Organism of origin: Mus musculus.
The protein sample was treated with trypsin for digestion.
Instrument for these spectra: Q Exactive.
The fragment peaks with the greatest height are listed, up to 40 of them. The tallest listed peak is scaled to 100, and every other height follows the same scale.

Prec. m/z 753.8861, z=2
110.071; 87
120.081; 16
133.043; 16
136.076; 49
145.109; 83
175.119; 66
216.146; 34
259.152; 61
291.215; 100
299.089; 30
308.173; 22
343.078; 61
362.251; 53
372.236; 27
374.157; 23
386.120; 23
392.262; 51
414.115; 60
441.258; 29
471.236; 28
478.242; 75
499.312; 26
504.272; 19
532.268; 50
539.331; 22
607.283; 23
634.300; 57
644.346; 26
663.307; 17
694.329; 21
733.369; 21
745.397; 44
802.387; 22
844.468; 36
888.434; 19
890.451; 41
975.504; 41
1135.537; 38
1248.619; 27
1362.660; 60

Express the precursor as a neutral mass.
From (m/z − 1.00728) × 2 we get 1505.758 Da.

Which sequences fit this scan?
[iTRAQ4plex]-NLC[Carbamidomethyl]MVTGGANLGR (high, 99%)

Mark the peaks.
175.12 y1 +R, 644.35 y7, 745.40 y8 +T, 844.47 y9 +V, 975.50 y10 +M, 1135.54 y11 +C[Carbamidomethyl], 1248.62 y12 +L, 259.15 b1 +[iTRAQ4plex]-N, 372.24 b2 +L, 532.27 b3 +C[Carbamidomethyl], 663.31 b4 +M, 441.26 y4-H2O, 504.27 a3, 133.04 immonium C(cam), 145.11 cleaved tag

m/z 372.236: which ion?
m/z 372.236 = b2; the first 2 residues (NL), charge 1+.

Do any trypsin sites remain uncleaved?
No missed sites.

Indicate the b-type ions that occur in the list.
b1, b2, b3 and b4.